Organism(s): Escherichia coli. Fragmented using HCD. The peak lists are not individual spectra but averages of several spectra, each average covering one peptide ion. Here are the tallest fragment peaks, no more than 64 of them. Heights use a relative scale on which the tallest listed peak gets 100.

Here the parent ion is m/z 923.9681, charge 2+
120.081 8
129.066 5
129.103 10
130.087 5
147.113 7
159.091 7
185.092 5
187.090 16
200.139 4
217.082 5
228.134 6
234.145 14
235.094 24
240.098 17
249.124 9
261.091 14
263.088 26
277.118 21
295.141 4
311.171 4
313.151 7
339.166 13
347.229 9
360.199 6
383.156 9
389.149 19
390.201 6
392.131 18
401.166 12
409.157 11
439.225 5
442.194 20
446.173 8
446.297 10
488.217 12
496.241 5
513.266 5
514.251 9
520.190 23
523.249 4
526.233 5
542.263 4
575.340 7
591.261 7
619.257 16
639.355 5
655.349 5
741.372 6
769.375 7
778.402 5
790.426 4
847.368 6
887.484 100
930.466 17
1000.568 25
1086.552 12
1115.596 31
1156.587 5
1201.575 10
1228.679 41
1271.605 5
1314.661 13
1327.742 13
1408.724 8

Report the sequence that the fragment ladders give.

Precursor: m/z 923.9681; charge: 2+; neutral mass: 1845.922 Da.

y fragments, read from the C-terminus, starting with one water and one proton (19.018):
y1 147.113: +128.095 = K
y2 234.145: +87.032 = S
y3 347.229: +113.084 = L/I
y4 446.297: +99.068 = V
y5 575.340: +129.043 = E
y7 790.426: +215.086 = tentatively N + T, or Q + S, order unknown
y8 887.484: +97.058 = P
y9 1000.568: +113.084 = L/I
y10 1115.596: +115.028 = D
y11 1228.679: +113.083 = L/I
y12 1327.742: +99.063 = V
From the end of the y ladder to the whole peptide (MH+): 519.19 = a gap, left open

Start at 1.007 (a proton) and follow the b series from the N-terminus:
b2 263.088: +262.081 = tentatively D + F, or D + M(+15.99), or M + M, order unknown
b3 392.131: +129.043 = E
b4 520.190: +128.059 = Q
b5 619.257: +99.067 = V
b7 847.368: +228.111 = tentatively D + L/I, or E + V, or M + P, order unknown

So far the sequence reads [gap 262.081]EQVLDLP[gap 215.086]EVLSK, with masses in place of the unread parts. Mass does not tell L from I, so L stands for either.

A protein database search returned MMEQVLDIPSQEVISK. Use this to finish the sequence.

262.081 Da is MM, whose residues add up to 262.081.
215.086 Da is SQ, whose residues add up to 215.091.
Peptide mass: 1845.922 Da (calculated).

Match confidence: near certain, 99%
Assignments: 887.484 y8, 1228.679 y11, 1115.596 y10, 263.088 b2, 1000.568 y9, 235.094 a2, 520.190 b4, 442.194 int(PSQE), 389.149 int(MEQ), 392.131 b3, 619.257 b5, 261.091 int(ME), 234.145 y2, 1327.742 y12, 488.217 int(MEQV), 129.103 y1-H2O, 446.297 y4, 347.229 y3, 313.151 int(PSQ), 147.113 y1, 591.261 a5, 575.340 y5, 228.134 int(QV), 847.368 b7, 185.092 int(PS), 130.087 y1-NH3, 790.426 y7, 295.141 int(PSQ-H2O), 200.139 int(QV-CO)